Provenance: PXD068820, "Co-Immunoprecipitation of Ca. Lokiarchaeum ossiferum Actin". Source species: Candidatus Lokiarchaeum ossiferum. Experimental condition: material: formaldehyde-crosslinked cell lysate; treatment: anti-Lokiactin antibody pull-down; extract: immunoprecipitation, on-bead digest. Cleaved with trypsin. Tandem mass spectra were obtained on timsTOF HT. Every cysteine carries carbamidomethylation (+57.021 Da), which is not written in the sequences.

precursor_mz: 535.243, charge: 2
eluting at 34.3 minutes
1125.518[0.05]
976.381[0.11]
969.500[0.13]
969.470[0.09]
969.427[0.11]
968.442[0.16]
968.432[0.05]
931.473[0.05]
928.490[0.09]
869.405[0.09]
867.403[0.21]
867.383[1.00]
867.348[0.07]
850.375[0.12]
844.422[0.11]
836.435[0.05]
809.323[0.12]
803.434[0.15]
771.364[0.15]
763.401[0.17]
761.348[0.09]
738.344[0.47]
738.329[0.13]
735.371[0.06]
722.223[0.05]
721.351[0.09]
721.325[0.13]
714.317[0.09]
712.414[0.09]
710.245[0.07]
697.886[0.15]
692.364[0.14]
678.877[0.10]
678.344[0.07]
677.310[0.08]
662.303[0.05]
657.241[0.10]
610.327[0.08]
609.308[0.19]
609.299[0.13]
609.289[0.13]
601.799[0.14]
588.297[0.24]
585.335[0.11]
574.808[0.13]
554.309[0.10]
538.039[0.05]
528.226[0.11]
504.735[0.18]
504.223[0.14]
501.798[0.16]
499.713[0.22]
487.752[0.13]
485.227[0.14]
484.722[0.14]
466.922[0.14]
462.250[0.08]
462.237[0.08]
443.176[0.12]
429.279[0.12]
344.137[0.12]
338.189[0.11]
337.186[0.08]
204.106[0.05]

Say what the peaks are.
| m/z | ion |
|---|---|
| 462.237 | y3 |
| 609.299 | y4 |
| 738.344 | y5 |
| 867.383 | y6 |
| 968.432 | y7 |
| 484.722 | y7++ |
| 721.325 | y5-NH3 |
| 850.375 | y6-NH3 |
| 443.176 | b4-H2O |
| 485.227 | y7++ isotope |

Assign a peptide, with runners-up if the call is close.
TTEEFWEK 98%

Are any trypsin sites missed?
No site was missed.

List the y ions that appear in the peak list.
y3, y4, y5, y6 and y7.

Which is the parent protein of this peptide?
threonine--tRNA ligase (NEF87_001418, A0ABY6HNP2), residues 431 to 438.